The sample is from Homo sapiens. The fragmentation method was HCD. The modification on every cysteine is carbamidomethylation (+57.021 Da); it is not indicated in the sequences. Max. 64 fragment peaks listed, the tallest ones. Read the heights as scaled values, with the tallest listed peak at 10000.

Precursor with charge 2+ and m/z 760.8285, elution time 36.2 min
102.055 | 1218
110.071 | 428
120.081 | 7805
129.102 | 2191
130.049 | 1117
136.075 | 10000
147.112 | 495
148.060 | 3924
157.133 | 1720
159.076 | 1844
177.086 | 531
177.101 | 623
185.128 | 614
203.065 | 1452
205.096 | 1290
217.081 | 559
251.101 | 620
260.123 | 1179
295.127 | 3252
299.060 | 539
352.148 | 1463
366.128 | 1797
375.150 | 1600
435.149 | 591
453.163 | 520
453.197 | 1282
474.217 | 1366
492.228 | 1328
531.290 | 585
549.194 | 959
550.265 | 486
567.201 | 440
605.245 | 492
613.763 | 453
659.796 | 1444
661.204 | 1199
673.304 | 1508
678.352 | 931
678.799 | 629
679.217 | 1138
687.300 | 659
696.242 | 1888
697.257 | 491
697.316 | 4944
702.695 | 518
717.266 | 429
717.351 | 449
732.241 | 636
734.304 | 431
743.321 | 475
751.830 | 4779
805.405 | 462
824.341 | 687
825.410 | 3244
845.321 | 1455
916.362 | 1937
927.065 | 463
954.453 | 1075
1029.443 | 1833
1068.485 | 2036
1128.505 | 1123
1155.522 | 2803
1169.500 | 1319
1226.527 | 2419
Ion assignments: 148.060 -> y1 +E; 295.127 -> y2 +F; 352.148 -> y3 +G; 453.197 -> y4 +T; 697.316 -> y6 +PF; 825.410 -> y7 +K; 954.453 -> y8 +E; 1068.485 -> y9 +N; 1155.522 -> y10 +S; 659.796 -> y11 2+ +Y; 203.065 -> b2 +SD; 366.128 -> b3 +Y; 453.163 -> b4 +S; 567.201 -> b5 +N; 696.242 -> b6 +E; 824.341 -> b7 +K; 1169.500 -> b10 +PFT; 1226.527 -> b11 +G; 613.763 -> b11 2+; 687.300 -> b12 2+ +F; 130.049 -> y1-H2O; 435.149 -> b4-H2O; 549.194 -> b5-H2O; 679.217 -> b6-NH3; 159.076 -> int. TG; 177.101 -> int. GF-CO; 205.096 -> int. GF; 251.101 -> int. YS; 550.265 -> int. PFTGF; 102.055 -> Imm-E; 120.081 -> Imm-F; 136.075 -> Imm-Y
Best candidate: SDYSNEKPFTGFE
Posterior probability: 0.99
Modified residues: none
Chemical formula: C68H93N15O25
Error: -2.8 ppm
Share of listed intensity explained: 66%
Taxon: Homo sapiens
Neutral mass: 1519.642 Da